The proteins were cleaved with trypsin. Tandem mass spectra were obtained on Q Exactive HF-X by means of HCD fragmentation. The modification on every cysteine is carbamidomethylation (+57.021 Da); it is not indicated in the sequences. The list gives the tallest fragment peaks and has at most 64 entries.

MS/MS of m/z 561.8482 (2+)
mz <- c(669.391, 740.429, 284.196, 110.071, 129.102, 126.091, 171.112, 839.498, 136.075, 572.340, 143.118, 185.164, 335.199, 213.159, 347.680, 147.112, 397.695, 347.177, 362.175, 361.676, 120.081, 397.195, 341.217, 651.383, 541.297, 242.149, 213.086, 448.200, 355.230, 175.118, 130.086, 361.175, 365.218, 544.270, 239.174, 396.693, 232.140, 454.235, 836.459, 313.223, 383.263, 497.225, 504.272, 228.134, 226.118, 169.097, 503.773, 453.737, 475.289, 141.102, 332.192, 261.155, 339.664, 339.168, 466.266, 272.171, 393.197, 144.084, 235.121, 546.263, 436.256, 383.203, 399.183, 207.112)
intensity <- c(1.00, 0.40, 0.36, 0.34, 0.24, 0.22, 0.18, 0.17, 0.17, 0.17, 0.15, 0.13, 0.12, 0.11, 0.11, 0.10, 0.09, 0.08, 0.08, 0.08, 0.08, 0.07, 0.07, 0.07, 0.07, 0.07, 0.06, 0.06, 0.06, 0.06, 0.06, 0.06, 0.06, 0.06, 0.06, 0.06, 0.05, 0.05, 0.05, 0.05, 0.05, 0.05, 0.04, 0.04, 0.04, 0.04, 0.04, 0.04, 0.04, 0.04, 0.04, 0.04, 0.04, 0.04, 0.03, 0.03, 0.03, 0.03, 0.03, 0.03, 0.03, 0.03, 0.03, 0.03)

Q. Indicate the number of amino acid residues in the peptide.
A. It contains 11 residues.

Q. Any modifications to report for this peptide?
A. Yes, the peptide has acetylation on K8.

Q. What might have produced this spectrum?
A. GLIVAPPK(ac)TGK (confidence 0.99)

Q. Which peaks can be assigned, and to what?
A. 126.091 is imm K(ac)-NH3, 129.102 is y1-H2O, 130.086 is y1-NH3, 141.102 is internal-AP-CO, 143.118 is a2, 147.112 is y1, 169.097 is internal-AP, 171.112 is b2, 185.164 is internal-IV-CO, 213.159 is internal-IV, 284.196 is b3, 335.199 is y6^2+, 365.218 is internal-PPK(ac), 383.263 is b4, 436.256 is internal-APPK(ac), 466.266 is internal-PPK(ac)T, 475.289 is y4, 572.340 is y5, 651.383 is y6-H2O, 669.391 is y6, 740.429 is y7, 839.498 is y8

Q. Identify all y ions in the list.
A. y1, y4, y5, y6, y7 and y8.

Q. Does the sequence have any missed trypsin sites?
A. None were missed.